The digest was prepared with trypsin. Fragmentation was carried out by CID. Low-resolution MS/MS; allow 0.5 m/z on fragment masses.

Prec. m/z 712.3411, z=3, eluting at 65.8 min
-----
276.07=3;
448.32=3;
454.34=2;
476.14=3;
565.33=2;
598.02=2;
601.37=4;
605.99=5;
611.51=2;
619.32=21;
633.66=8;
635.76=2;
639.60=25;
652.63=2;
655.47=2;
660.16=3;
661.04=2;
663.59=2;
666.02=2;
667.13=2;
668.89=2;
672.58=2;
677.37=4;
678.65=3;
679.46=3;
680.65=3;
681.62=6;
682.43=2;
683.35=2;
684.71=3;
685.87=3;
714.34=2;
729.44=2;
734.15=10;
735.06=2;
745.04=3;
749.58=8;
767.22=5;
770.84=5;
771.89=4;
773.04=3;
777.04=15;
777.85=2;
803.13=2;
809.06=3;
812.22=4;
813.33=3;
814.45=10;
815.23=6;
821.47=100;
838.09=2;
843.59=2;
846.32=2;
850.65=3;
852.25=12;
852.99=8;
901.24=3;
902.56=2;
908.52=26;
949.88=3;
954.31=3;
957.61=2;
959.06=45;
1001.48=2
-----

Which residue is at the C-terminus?
It is lysine (K).

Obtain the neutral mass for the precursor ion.
2134.001 Da, which is the difference m/z − 1.00728 multiplied by 3.

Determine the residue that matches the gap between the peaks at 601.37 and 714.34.
A gap of 112.97 fits leucine or isoleucine (L/I), residue mass 113.08.

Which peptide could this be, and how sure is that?
SMTC(+71.04)PSTGLEEDVLFHIGK
Match probability: 90%

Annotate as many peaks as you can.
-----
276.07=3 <unassigned>;
448.32=3 <unassigned>;
454.34=2 <y4>;
476.14=3 <b4-H2O>;
565.33=2 <unassigned>;
598.02=2 <unassigned>;
601.37=4 <y5>;
605.99=5 <unassigned>;
611.51=2 <unassigned>;
619.32=21 <unassigned>;
633.66=8 <unassigned>;
635.76=2 <unassigned>;
639.60=25 <unassigned>;
652.63=2 <unassigned>;
655.47=2 <unassigned>;
660.16=3 <unassigned>;
661.04=2 <unassigned>;
663.59=2 <unassigned>;
666.02=2 <unassigned>;
667.13=2 <unassigned>;
668.89=2 <unassigned>;
672.58=2 <unassigned>;
677.37=4 <unassigned>;
678.65=3 <unassigned>;
679.46=3 <unassigned>;
680.65=3 <unassigned>;
681.62=6 <unassigned>;
682.43=2 <unassigned>;
683.35=2 <unassigned>;
684.71=3 <unassigned>;
685.87=3 <unassigned>;
714.34=2 <y6>;
729.44=2 <y13^2>;
734.15=10 <unassigned>;
735.06=2 <unassigned>;
745.04=3 <unassigned>;
749.58=8 <unassigned>;
767.22=5 <unassigned>;
770.84=5 <unassigned>;
771.89=4 <unassigned>;
773.04=3 <unassigned>;
777.04=15 <unassigned>;
777.85=2 <unassigned>;
803.13=2 <unassigned>;
809.06=3 <unassigned>;
812.22=4 <unassigned>;
813.33=3 <unassigned>;
814.45=10 <unassigned>;
815.23=6 <unassigned>;
821.47=100 <y15^2>;
838.09=2 <unassigned>;
843.59=2 <unassigned>;
846.32=2 <unassigned>;
850.65=3 <unassigned>;
852.25=12 <unassigned>;
852.99=8 <unassigned>;
901.24=3 <unassigned>;
902.56=2 <unassigned>;
908.52=26 <y16^2>;
949.88=3 <unassigned>;
954.31=3 <unassigned>;
957.61=2 <unassigned>;
959.06=45 <y17^2>;
1001.48=2 <unassigned>
-----

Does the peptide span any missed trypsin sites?
No.

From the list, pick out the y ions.
y4, y5, y6, y13, y15, y16 and y17.

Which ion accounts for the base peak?
The peak at m/z 821.47 comes from y15^2, that is, the last 15 residues (PSTGLEEDVLFHIGK), charge 2+.

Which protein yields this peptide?
2-oxoglutarate dehydrogenase complex component E1 (Ogdh, Q60597, Mus musculus), residues 601 to 619.